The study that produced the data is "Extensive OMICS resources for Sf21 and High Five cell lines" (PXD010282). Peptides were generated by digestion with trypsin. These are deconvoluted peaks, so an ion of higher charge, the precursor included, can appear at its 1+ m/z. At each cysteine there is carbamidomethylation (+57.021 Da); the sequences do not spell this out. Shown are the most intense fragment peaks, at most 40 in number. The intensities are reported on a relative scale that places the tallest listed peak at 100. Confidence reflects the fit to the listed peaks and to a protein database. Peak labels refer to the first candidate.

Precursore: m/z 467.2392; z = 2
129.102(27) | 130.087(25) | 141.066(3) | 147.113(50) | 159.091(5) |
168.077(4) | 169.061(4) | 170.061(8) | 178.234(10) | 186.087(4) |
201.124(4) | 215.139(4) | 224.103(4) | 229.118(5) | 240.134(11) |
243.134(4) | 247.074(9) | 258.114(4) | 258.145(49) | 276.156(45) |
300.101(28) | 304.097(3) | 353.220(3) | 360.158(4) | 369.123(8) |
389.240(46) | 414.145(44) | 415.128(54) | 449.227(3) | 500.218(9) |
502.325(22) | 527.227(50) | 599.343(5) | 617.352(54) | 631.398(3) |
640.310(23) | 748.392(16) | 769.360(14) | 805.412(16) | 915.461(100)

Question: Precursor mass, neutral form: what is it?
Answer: Subtract 1.00728 from the m/z and multiply the result by 2: 932.464 Da.

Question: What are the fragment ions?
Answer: 147.113 [y1]; 276.156 [y2]; 389.240 [y3]; 502.325 [y4]; 617.352 [y5]; 748.392 [y6]; 805.412 [y7]; 186.087 [b2]; 129.102 [y1-H2O]; 130.087 [y1-NH3]; 258.145 [y2-H2O]; 599.343 [y5-H2O]; 168.077 [b2-H2O]; 169.061 [b2-NH3]; 300.101 [b3-NH3]; 414.145 [b4-H2O]; 415.128 [b4-NH3]; 527.227 [b5-H2O]; 640.310 [b6-H2O]; 769.360 [b7-H2O]; 201.124 [internal DI-CO]; 215.139 [internal IE-CO]; 229.118 [internal DI]; 243.134 [internal IE]; 247.074 [internal MD]; 304.097 [internal GMD]; 360.158 [internal MDI]

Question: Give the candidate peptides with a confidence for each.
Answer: QGMDIIEK, probability 99%

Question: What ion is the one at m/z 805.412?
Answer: The peak at m/z 805.412 belongs to y7, i.e. the last 7 residues (GMDIIEK), charge 1+.

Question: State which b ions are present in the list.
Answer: b2.